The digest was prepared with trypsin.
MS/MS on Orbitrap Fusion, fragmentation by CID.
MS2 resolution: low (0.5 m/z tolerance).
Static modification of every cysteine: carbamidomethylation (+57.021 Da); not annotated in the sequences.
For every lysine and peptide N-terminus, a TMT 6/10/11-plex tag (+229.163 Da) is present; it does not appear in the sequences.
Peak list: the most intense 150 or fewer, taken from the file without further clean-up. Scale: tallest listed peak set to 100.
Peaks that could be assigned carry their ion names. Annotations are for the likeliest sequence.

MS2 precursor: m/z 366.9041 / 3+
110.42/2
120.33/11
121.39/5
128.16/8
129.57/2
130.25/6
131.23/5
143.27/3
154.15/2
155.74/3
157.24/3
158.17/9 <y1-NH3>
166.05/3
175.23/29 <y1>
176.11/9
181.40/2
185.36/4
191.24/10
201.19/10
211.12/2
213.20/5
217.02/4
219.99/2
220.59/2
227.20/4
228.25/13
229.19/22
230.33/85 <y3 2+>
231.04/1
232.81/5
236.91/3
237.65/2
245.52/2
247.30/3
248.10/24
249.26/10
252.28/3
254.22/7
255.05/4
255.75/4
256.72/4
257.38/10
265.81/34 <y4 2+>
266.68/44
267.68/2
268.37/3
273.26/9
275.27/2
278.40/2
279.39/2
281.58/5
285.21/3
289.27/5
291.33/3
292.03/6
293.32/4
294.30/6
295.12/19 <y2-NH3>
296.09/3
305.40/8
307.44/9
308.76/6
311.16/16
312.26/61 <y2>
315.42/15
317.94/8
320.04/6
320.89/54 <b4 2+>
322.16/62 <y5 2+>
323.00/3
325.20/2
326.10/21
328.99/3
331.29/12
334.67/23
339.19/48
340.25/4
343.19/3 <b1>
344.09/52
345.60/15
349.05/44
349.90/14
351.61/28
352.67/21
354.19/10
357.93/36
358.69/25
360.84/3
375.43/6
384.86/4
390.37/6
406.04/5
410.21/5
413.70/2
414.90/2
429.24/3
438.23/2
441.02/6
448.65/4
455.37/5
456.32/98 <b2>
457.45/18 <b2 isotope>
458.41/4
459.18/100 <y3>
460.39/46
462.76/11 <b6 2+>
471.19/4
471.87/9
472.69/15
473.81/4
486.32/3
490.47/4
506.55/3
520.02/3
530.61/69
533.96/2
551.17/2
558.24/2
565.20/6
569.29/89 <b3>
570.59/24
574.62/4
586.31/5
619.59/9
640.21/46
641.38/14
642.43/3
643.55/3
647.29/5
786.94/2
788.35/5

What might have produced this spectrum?
IILAFHR - 0.99

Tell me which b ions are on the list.
b1, b2, b3, b4 and b6.